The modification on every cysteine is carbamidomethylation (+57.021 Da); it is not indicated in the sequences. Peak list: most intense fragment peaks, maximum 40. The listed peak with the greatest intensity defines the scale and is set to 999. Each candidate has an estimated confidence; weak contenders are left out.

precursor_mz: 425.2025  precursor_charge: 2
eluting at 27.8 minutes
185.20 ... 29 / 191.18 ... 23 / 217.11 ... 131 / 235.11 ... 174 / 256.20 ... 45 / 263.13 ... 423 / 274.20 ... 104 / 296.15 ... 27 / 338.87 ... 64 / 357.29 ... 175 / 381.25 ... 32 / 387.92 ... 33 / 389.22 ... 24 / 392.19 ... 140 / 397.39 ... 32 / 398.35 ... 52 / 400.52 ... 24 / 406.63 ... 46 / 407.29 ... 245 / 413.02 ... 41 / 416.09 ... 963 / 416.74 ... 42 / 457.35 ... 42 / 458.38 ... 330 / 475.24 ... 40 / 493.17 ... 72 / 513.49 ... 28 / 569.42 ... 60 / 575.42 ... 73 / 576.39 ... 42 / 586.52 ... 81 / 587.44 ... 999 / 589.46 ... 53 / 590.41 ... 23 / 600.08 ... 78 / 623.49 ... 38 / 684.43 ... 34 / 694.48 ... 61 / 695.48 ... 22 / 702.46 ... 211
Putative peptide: FDETTAR[Label:13C(6)15N(4)] 0.99
Mods: a heavy SILAC label on R7
Monoisotopic mass: 848.3904 Da
Cleavages seen: 6 of 6
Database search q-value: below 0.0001
Protein match: Coproheme decarboxylase (chdC, A6QEP0)
Position in protein: 219-225
Residues the ladder does not order: none
Fragment ions:
m/z 185.20: y1
m/z 235.11: a2
m/z 256.20: y2
m/z 263.13: b2
m/z 357.29: y3
m/z 392.19: b3
m/z 416.09: parent-H2O²⁺
m/z 458.38: y4
m/z 475.24: b4-H2O
m/z 493.17: b4
m/z 569.42: y5-H2O
m/z 587.44: y5
m/z 684.43: y6-H2O
m/z 702.46: y6

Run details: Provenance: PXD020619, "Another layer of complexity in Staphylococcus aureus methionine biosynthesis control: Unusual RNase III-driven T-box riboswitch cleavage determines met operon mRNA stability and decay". Organism(s): Staphylococcus aureus subsp. aureus str. Newman. Proteins were subjected to digestion with trypsin. The technique used to fragment the peptides was CID. The fragment scans are low resolution (about ±0.5 m/z).